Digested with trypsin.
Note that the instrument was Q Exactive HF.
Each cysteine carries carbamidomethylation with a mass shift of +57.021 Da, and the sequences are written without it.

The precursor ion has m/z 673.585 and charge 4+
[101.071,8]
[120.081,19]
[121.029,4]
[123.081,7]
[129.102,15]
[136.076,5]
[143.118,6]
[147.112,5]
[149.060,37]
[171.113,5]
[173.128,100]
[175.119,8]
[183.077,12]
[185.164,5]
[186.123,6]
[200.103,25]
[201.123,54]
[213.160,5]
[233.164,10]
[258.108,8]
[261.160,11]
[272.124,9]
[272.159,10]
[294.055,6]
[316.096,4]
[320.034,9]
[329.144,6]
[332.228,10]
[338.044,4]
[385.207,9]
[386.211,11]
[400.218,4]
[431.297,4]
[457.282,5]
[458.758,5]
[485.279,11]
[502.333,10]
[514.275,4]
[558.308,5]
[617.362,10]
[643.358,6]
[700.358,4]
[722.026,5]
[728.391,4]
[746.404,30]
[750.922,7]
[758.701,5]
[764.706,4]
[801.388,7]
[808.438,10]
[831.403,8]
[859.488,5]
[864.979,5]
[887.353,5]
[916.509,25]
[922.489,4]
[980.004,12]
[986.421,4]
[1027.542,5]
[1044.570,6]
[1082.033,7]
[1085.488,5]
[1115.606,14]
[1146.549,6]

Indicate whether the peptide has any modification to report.
Yes. To report: oxidation on M7.

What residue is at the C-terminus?
Lysine, symbol K.

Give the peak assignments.
147.112 y1, 332.228 y3, 431.297 y4, 502.333 y5, 617.362 y6, 746.404 y7, 859.488 y8, 916.509 y9, 458.758 y9^2, 1044.570 y10, 1115.606 y11, 558.308 y11^2, 643.358 y13^2, 750.922 y15^2, 808.438 y16^2, 864.979 y17^2, 922.489 y18^2, 980.004 y19^2, 1082.033 y21^2, 1146.549 y22^2, 764.706 y22^3, 201.123 b2, 272.159 b3, 400.218 b4, 129.102 y1-18, 728.391 y7-18, 1027.542 y10-17, 514.275 y10-17^2, 173.128 a2, 143.118 int AV-28, 171.113 int AV, 186.123 int GK, 200.103 int AQ, 258.108 int QE, 329.144 int AQE, 101.071 immonium Q

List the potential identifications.
SLAQEGM(ox)DDLDSKAVAQGIEDAVGKK (0.99)

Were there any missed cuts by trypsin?
2, namely after K13 and K25.

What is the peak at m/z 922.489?
The peak at m/z 922.489 belongs to y18^2, i.e. the last 18 residues (DLDSKAVAQGIEDAVGKK), charge 2+.

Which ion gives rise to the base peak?
That's a2 at m/z 173.128, in other words the first 2 residues (SL), charge 1+, minus CO.